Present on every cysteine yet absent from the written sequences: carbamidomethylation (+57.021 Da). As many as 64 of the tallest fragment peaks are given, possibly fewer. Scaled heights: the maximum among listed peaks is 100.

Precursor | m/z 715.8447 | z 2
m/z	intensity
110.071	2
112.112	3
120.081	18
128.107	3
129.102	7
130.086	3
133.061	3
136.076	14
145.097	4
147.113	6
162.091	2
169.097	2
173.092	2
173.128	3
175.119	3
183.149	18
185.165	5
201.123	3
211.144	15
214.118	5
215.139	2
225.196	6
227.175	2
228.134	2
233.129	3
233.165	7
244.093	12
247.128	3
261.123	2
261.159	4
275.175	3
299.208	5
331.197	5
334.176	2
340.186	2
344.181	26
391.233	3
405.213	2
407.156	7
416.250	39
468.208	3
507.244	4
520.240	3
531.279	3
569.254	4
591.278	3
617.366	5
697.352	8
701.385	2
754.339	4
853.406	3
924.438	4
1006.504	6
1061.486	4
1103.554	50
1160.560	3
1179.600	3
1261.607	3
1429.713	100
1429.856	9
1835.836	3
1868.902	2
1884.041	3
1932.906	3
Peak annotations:
136.076,immonium Y
244.093,b2
247.128,y2
344.181,y3
407.156,b3
507.244,y4
520.240,b4
591.278,b5
754.339,b6
853.406,b7
924.438,b8
Best hit: DQYIAYVAYPLD
ID confidence: firm, 99%
PTMs: none; Elemental formula: C68H95N13O21; Calculated monoisotopic mass: 1429.6765 Da; Precursor mass error: -1.2 ppm; Bonds covered: 9 of 11; Residues the ladder does not order: D1-Q2, L11-D12

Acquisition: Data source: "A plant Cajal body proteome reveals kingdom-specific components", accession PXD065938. Biological source: Nicotiana benthamiana. Sample details: material: leaf nuclear fractions and isolated Cajal bodies; extract: fluorescence-activated sorted nuclei and particles, crosslink reversed; method: label-free, Orbitrap Exploris 480, top20 HCD; pooled peak list. Digestion: trypsin. Processing: isotope clusters collapsed and converted to charge 1; other peaks left as measured.